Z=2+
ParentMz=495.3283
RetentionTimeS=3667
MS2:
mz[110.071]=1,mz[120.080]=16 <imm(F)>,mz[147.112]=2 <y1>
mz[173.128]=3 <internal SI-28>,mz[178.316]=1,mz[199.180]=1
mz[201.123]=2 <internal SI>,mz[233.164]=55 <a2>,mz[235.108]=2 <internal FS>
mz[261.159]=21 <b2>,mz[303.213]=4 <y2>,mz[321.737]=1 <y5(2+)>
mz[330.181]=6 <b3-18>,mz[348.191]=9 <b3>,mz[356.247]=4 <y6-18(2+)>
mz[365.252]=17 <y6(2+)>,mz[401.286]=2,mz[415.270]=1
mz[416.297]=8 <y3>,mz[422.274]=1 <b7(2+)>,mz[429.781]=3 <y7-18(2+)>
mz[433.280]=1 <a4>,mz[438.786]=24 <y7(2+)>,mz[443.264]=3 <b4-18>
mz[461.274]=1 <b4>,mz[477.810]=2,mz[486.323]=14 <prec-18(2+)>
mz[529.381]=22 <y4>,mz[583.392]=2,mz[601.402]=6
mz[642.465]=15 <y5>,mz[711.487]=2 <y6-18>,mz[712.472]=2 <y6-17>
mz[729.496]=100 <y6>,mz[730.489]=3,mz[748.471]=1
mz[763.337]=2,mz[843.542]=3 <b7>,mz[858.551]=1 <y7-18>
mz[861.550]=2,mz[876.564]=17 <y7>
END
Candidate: LFSILLRK
How sure: confident
PTMs: none; Share of listed intensity explained: 93%; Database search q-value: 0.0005; Observed mass: 988.642 Da

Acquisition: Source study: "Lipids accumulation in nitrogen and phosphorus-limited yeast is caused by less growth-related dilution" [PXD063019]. Species listed for the study: Yarrowia lipolytica and Rhodotorula toruloides. Sample details: strain: IFO0880; material: cells; method: label-free data-dependent acquisition, Orbitrap Fusion Lumos. Protease used: trypsin. The data were collected using HCD fragmentation.